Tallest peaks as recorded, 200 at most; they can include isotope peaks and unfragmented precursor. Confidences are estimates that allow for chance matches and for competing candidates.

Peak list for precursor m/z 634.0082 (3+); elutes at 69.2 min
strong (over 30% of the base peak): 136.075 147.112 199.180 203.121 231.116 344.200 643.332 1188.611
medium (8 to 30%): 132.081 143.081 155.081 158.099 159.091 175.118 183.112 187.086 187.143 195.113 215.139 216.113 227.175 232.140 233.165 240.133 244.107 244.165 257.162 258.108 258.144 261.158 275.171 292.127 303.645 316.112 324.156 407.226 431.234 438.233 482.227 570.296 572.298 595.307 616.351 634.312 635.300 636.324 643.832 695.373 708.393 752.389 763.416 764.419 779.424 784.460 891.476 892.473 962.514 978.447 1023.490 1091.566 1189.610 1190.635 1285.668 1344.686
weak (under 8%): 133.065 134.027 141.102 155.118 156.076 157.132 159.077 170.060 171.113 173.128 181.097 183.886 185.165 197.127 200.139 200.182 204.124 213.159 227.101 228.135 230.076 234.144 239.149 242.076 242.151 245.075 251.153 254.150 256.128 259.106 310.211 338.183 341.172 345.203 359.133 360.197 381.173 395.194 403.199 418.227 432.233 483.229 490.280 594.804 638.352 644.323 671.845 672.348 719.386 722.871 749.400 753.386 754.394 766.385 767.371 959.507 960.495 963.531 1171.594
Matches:
* MVIITGPPEAQFK(cam)AQGR, probability 90%
Modified residues: carbamidomethylation on K13
Theoretical neutral mass: 1899.0037 Da
Mass error: -0.5 ppm
Intensity explained: 37%
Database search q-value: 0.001
Measured neutral mass: 1899.003 Da
Stretches of unproven order: M1-V2, I4-T5
Ions assigned: 175.118 is y_1 | 203.121 is a_2 | 204.124 is a_2 iso1 | 231.116 is b_2 | 232.140 is y_2 | 256.128 is int. TGP | 324.156 is int. PPE | 344.200 is b_3 | 345.203 is b_3 iso1 | 360.197 is y_3 | 381.173 is int. GPPE | 395.194 is int. PPEA | 431.234 is y_4 | 432.233 is y_4 iso1 | 594.804 is y_10(2+) | 616.351 is y_5 | 643.332 is y_11(2+) | 643.832 is y_11(2+) iso1 | 671.845 is y_12(2+) | 672.348 is y_12(2+) iso1 | 763.416 is y_6 | 764.419 is y_6 iso1 | 891.476 is y_7 | 892.473 is y_7 iso1 | 962.514 is y_8 | 1091.566 is y_9 | 1171.594 is y_10-NH3 | 1188.611 is y_10 | 1189.610 is y_10 iso1 | 1285.668 is y_11

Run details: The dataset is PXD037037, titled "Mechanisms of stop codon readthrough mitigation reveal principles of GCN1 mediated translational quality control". Species in the dataset: Caenorhabditis elegans and Homo sapiens. The proteins had been digested by trypsin. Instrument = Q Exactive HF; fragmentation = HCD.